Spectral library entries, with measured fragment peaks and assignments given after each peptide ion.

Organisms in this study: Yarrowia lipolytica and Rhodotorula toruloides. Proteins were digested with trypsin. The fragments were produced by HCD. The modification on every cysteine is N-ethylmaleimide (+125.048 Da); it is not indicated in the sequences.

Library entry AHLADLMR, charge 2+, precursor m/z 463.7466
110.0703 11 Imm-H
120.0797 4
136.0857 4
147.1119 1
158.0913 2 y1-NH3
164.0809 2
166.0600 8
175.1178 8 y1
181.1072 16 a2
192.0756 19
207.1120 1
209.1021 75 b2
223.1541 4 internal HL-CO
251.1488 5 internal HL
289.1318 2 y2-NH3
300.1550 2 internal LAD
304.1765 3 b3-H2O
306.1589 2 y2
322.1862 18 b3
393.2218 1 b4
402.2152 1 y3-NH3
419.2415 17 y3
428.2278 38 y7^2+
433.2179 1
437.2127 1 internal HLAD
446.2280 17
454.7491 1
508.2511 3 b5
534.2684 6 y4
570.3060 1
605.1926 1
605.3064 44 y5
621.3354 2 b6
666.2933 5
692.2962 2
701.3698 1 y6-NH3
702.4529 1
718.3901 100 y6
728.3806 2
777.3253 2
779.3303 2
855.4403 1 y7
Probability: 99%

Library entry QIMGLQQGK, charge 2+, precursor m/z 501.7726
115.0861 4
129.0655 4
129.1019 5 y1-H2O
136.0752 3
147.1125 5 y1
178.3195 2
196.1443 12
197.1283 15
198.1233 5
204.1340 7 y2
214.1548 26 a2
218.1497 2
224.1391 8 b2-H2O
225.1234 3 b2-NH3
226.1186 11
242.1499 9 b2
244.1656 11
314.1820 3 y3-H2O
315.1665 5 y3-NH3
332.1934 9 y3
335.1751 3
355.1790 3 b3-H2O
356.1644 9 b3-NH3
372.6908 2 y7-NH3^2+
381.2026 15 y7^2+
413.1860 12 b4-NH3
442.2410 5 y4-H2O
443.2245 9 y4-NH3
443.7072 4
452.7156 2
460.2527 12 y4
473.2371 6
479.2310 2
483.7224 2
484.2528 4
492.2353 6
492.7687 100 prec-H2O^2+
493.2311 4
546.2892 3
547.2822 6
573.3365 8 y5
613.3307 5 y6-NH3
615.2946 2
618.3096 8
630.3575 49 y6
643.2875 13
653.3441 4 b6-H2O
662.3181 3
669.3437 4
717.3871 2
729.3429 5
744.3734 3 y7-NH3
746.3657 3
756.3707 4
757.3617 2
758.3353 3
761.3980 58 y7
775.3588 7
776.3611 22
781.4056 2 b7-H2O
874.4827 2 y8
886.4036 2
887.3981 6
904.4194 11
Probability: 99%

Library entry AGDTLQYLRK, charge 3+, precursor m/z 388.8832
126.0538 3
127.0490 4
129.0648 9 b2
129.1011 3 y1-H2O
136.0745 5 Imm-Y
141.1010 38
147.1116 3 y1
169.0959 63
175.1176 9
178.3205 4
179.9348 7
187.1428 13
189.0856 6
215.1380 3
217.0802 5
220.6331 7
240.1329 31
242.1487 3
256.0918 7 internal GDT-H2O
269.1595 34
274.1021 16 internal GDT
284.1581 3
288.2023 3
293.8408 8
303.2124 7 y2
310.8423 4
311.8513 3
312.1554 5
337.1856 3
341.1816 5
343.2064 6
345.2057 5
345.6997 7 y5-NH3^2+
354.2115 3 y5^2+
360.8524 4
369.1751 5
370.8473 3
380.2272 3
393.2356 5
410.7541 12 y6^2+
416.2958 10 y3
418.7401 3
423.2332 4
440.2606 31
451.2649 8
461.2776 15 y7^2+
509.7869 3 y8-H2O^2+
518.7918 12 y8^2+
520.2867 6
537.3130 100
538.2996 7 y9-H2O^2+
547.3028 30 y9^2+
561.3226 3
562.3127 3
579.3565 38 y4
608.3505 56
673.3672 3
679.3870 49
689.3992 4
690.3920 13 y5-NH3
707.4184 57 y5
803.4734 3 y6-NH3
820.5018 18 y6
921.5472 5 y7
Probability: 99%

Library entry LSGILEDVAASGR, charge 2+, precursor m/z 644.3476
141.1014 2
143.1174 6 internal GI-CO
147.1122 2
169.0963 3
171.1123 1 internal GI
173.1278 6 a2
175.1185 2 y1
178.3190 2
183.1128 2 b2-H2O
199.1791 1 internal IL-CO
201.1229 10 b2
215.1389 1 internal LE-CO
227.1752 2 internal IL
230.1491 2 a3
232.1401 3 y2
240.1337 19 b3-H2O
243.1333 3 internal LE
258.1443 19 b3
284.1969 2 internal GIL
315.2015 2
319.1721 7 y3
325.2225 3
326.2062 2
343.2337 32 a4
353.2176 3 b4-H2O
358.1602 2 internal LED
371.2287 21 b4
390.2092 10 y4
432.2237 2
439.2919 2
456.3182 6 a5
459.2393 4 y9^2+
461.2466 20 y5
466.3049 1 b5-H2O
482.2626 1
484.3129 5 b5
500.2709 3
528.2684 2
560.3150 15 y6
587.8041 3 y12^2+
613.3530 2 b6
615.2983 2
634.8455 7
675.2076 1
675.3418 34 y7
714.3636 2
728.3815 3 b7
785.4045 2
786.3754 2 y8-H2O
804.3841 63 y8
827.4600 1
888.4504 3
899.4598 2 y9-H2O
915.4470 1
917.4671 100 y9
944.5310 2
1017.4951 2
1030.5500 6 y10
1057.6299 1
1087.5724 24 y11
1118.5353 4
1174.6044 12 y12
1184.5840 2
1189.5791 2
Probability: 99%

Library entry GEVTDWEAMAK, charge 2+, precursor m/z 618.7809
110.0710 2
124.0389 2
129.1020 3 y1-H2O
130.0862 2 y1-NH3
136.0756 1
141.0656 9
147.1125 5 y1
159.0762 21 a2
159.0911 2 Imm-W
173.1282 6
175.1190 2
178.3165 2
183.1129 2
187.0710 43 b2
201.1232 10 y2-NH3
217.0824 2 internal TD
218.1496 8 y2
240.1341 2
246.0903 6
251.1494 2
258.1457 3 a3
286.1396 12 b3
298.1392 2 internal VTD-H2O
316.1485 2 internal VTD
345.1587 2
347.2294 1
349.1899 7 y3
369.1768 3 b4-H2O
387.1846 6 b4
390.2088 3
420.2270 12 y4
431.1566 2 internal DWE
476.2162 2 y8^2+
484.2054 2 b5-H2O
502.2007 3
516.7439 5 y9-H2O^2+
525.7493 5 y9^2+
549.2692 11 y5
580.9431 4
600.3202 2
600.7747 2
603.2412 4
609.7751 8 prec-H2O^2+
612.3146 2
639.3419 2
689.4172 2
702.3015 1
704.2704 2
734.2798 3
735.3475 29 y6
790.4637 4
802.3843 2
805.3203 2
833.3514 2 y7-NH3
850.3730 46 y7
865.5119 1
876.4575 1
891.5106 7
933.4082 4 y8-H2O
951.4196 100 y8
961.4059 2
990.5778 3
1032.4756 3 y9-H2O
1050.4866 31 y9
Probability: 99%